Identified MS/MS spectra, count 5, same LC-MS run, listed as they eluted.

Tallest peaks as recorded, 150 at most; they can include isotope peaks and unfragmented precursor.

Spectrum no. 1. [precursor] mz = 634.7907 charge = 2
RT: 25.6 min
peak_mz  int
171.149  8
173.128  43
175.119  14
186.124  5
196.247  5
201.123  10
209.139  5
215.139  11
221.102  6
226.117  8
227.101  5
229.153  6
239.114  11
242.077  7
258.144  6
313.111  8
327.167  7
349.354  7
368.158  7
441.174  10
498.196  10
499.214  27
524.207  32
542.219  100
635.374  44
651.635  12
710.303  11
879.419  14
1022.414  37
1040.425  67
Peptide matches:
  SSEHTPAAGSDLP (confidence 0.90)
PTMs: none; Share of listed intensity explained: 58%; Bonds covered: 4 of 12; Observed mass: 1267.567 Da
Peak identities: 542.219 -> b5, 1040.425 -> b11, 1022.414 -> b11-H2O, 524.207 -> b5-H2O, 499.214 -> internal PAAGSD, 710.303 -> b7, 239.114 -> internal HT, 441.174 -> b4, 368.158 -> internal EHT, 221.102 -> internal HT-H2O, 229.153 -> y2

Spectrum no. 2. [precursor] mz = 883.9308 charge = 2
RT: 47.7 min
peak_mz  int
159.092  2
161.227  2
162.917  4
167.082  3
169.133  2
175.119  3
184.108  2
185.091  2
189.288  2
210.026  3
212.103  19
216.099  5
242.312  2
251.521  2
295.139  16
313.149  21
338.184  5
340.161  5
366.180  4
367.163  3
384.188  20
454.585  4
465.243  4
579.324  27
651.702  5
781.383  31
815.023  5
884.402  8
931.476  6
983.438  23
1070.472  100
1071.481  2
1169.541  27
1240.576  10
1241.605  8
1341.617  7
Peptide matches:
  LTPNTAVSSDSDIQYR (confidence 0.99)
PTMs: none; Share of listed intensity explained: 80%; Bonds covered: 9 of 15; Observed mass: 1765.847 Da
Peak identities: 1070.472 -> y9, 781.383 -> y6, 579.324 -> y4, 1169.541 -> y10, 983.438 -> y8, 313.149 -> internal TPN, 384.188 -> internal PNTA, 212.103 -> internal PN, 295.139 -> internal TPN-H2O, 1240.576 -> y11, 1341.617 -> y12, 338.184 -> y2, 216.099 -> internal NT, 175.119 -> y1, 1071.481 -> y9 M+1, 184.108 -> internal PN-CO

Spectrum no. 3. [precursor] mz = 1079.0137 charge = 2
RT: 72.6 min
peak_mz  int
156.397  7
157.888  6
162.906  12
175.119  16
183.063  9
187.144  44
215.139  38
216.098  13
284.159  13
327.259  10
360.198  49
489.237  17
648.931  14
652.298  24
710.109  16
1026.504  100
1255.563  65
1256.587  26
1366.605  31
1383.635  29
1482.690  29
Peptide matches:
  TISASSQVQGGDFNLYEGQR (confidence 0.90)
PTMs: none; Share of listed intensity explained: 83%; Bonds covered: 9 of 19; Observed mass: 2156.013 Da
Peak identities: 1026.504 -> y8, 1255.563 -> y11, 360.198 -> y3, 187.144 -> a2, 215.139 -> b2, 1366.605 -> y12-NH3, 1383.635 -> y12, 1482.690 -> y13, 652.298 -> y5, 489.237 -> y4, 175.119 -> y1, 216.098 -> internal SQ, 284.159 -> b3-H2O

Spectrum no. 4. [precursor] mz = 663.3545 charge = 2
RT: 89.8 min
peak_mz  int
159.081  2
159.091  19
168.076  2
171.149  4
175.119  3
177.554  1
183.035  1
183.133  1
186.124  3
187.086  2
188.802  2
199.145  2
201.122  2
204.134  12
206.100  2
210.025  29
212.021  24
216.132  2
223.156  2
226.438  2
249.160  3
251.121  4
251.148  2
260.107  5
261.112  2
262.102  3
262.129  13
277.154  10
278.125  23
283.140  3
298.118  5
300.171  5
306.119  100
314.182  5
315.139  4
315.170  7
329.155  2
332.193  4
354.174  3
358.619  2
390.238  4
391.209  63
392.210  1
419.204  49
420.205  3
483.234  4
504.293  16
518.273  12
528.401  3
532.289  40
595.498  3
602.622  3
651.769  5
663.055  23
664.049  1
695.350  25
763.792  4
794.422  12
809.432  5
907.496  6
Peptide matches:
  [Gln->pyro-Glu]-QGHIIYIWQGK (confidence 0.99)
PTMs: cyclisation to pyroglutamate on the N-terminus; Share of listed intensity explained: 70%; Bonds covered: 7 of 10; Observed mass: 1324.694 Da
Peak identities: 306.119 -> b3, 391.209 -> a4, 419.204 -> b4, 532.289 -> b5, 695.350 -> b6, 278.125 -> a3, 159.091 -> imm(W), 504.293 -> a5, 794.422 -> y6, 204.134 -> y2, 518.273 -> y4, 277.154 -> internal IY, 315.170 -> y3-NH3, 907.496 -> y7, 314.182 -> y3-H2O, 300.171 -> internal IW, 332.193 -> y3, 390.238 -> internal IIY, 420.205 -> b4 M+1, 249.160 -> internal IY-CO, 186.124 -> y2-H2O, 223.156 -> internal HI-CO, 251.148 -> internal HI, 392.210 -> a4 M+1

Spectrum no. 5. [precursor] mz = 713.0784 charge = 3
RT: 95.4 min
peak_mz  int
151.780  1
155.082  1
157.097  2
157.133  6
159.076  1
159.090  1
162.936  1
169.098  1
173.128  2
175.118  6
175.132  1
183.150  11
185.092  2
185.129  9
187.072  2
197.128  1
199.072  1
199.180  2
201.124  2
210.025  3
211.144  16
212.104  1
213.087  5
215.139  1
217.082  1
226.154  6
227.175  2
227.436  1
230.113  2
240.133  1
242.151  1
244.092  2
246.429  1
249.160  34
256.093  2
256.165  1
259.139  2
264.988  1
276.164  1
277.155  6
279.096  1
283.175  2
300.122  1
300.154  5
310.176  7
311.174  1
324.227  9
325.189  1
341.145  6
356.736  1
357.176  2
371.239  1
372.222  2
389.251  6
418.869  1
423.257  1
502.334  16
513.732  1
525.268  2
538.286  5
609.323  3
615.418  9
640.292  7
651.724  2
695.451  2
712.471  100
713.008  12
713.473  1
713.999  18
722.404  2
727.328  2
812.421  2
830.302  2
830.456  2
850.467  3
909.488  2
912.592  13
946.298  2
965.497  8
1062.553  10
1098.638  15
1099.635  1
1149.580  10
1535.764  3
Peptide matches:
  LAASAGPKETLGESLPLIITR (confidence 0.99)
PTMs: none; Share of listed intensity explained: 25%; Bonds covered: 10 of 20; Observed mass: 2136.213 Da
Peak identities: 502.334 -> y4, 1098.638 -> y10, 912.592 -> y8, 185.129 -> b2, 324.227 -> internal LPL, 615.418 -> y5, 175.118 -> y1, 157.133 -> a2, 389.251 -> y3, 300.154 -> internal LGE, 259.139 -> y2-NH3, 283.175 -> internal GPK, 695.451 -> y6-NH3, 230.113 -> internal AAS, 372.222 -> y3-NH3, 325.189 -> b4-H2O, 356.736 -> y6^2, 212.104 -> internal AAS-H2O, 276.164 -> y2, 371.239 -> y3-H2O, 1099.635 -> y10 M+1, 256.165 -> b3
Further peaks fit a co-eluting peptide: YISPDQLADLYK (2+), giving 277.155 -> b2, 310.176 -> y2, 423.257 -> y3, 538.286 -> y4, 609.323 -> y5, 722.404 -> y6, 850.467 -> y7, 965.497 -> y8, 1149.580 -> y10

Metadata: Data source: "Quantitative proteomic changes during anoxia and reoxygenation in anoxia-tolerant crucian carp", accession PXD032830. The sample: organism: Carassius carassius. The sample was digested using trypsin. The instrument was Q Exactive.